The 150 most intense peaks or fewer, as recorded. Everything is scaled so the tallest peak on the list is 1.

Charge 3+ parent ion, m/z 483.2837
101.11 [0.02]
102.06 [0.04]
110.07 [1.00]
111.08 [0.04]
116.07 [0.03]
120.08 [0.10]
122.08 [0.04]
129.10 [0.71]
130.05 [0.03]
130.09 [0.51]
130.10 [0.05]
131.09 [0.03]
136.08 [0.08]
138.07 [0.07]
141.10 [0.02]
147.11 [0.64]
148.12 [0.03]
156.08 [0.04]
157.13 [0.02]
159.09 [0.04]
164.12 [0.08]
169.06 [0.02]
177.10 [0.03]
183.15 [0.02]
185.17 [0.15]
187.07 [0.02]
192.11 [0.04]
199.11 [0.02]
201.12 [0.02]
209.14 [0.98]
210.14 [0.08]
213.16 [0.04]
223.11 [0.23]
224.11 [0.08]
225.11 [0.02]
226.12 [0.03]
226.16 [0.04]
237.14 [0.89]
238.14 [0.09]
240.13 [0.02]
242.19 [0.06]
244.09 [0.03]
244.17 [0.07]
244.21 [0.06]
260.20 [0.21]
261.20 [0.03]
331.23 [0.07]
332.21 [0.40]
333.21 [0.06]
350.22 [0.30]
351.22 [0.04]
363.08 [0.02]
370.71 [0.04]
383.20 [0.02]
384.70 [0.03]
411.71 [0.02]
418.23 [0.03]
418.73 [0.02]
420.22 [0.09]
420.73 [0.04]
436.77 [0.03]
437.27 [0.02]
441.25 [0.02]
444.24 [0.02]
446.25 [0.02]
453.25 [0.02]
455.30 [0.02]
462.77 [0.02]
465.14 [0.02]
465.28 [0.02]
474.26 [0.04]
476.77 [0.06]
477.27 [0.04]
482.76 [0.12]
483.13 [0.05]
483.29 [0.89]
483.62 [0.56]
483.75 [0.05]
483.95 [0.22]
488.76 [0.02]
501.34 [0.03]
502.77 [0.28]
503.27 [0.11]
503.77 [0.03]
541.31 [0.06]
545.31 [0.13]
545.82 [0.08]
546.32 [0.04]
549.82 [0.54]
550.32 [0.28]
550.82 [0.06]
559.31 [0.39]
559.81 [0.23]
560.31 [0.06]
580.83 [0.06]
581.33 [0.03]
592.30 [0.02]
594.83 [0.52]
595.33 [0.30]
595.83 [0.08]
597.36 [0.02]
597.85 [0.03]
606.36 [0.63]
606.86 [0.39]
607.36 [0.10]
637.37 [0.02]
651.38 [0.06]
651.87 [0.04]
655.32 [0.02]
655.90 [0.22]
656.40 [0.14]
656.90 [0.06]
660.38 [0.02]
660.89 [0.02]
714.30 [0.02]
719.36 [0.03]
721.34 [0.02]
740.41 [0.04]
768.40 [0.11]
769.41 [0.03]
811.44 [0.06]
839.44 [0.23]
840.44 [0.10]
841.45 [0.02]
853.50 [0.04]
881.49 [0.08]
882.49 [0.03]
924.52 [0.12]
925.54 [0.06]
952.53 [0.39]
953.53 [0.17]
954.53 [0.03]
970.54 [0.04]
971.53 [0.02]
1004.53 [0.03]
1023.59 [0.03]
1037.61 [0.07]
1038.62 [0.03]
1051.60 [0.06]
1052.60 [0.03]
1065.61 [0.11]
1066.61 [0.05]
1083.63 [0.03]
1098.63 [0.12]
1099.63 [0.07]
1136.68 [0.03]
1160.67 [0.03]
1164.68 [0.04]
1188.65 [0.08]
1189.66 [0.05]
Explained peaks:
mz,ion
101.11,immonium K
102.06,immonium E
110.07,immonium H
111.08,immonium H isotope
129.10,y1-H2O
130.09,y1-NH3
131.09,y1-NH3 isotope
147.11,y1
148.12,y1 isotope
185.17,internal VI-CO
209.14,a2
210.14,a2 isotope
213.16,internal VI
237.14,b2
238.14,b2 isotope
242.19,y2-H2O
260.20,y2
261.20,y2 isotope
331.23,y3
332.21,b3-H2O
333.21,b3-H2O isotope
350.22,b3
351.22,b3 isotope
383.20,internal PER
436.77,y8++
437.27,y8++ isotope
474.26,b8++
483.29,parent+++
483.62,parent+++ isotope
483.95,parent+++ 2nd isotope
501.34,y5
502.77,b9++
503.27,b9++ isotope
503.77,b9++ 2nd isotope
541.31,y10-NH3++
549.82,y10++
550.32,y10++ isotope
550.82,y10++ 2nd isotope
559.31,b10++
559.81,b10++ isotope
560.31,b10++ 2nd isotope
594.83,b11++
595.33,b11++ isotope
595.83,b11++ 2nd isotope
597.36,y11-H2O++
597.85,y11-NH3++
606.36,y11++
606.86,y11++ isotope
607.36,y11++ 2nd isotope
655.32,internal PERSQG
655.90,y12++
656.40,y12++ isotope
656.90,y12++ 2nd isotope
1004.53,b9
1098.63,y10
1099.63,y10 isotope
1188.65,b11
1189.66,b11 isotope
First choice: HVIPERSQGLALK, 99%
Mods: none | Chemical formula: C64H110N20O18 | Calculated monoisotopic mass: 1446.8307 Da | Error: -1.0 ppm | Intensity explained: 73% | Observed mass: 1446.829 Da | Residues the ladder does not order: P4-E5, R6-Q8

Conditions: organism=Diaphorina citri. No protease digestion was performed before the peptides were measured. What were the spectra measured on? Orbitrap Fusion Lumos.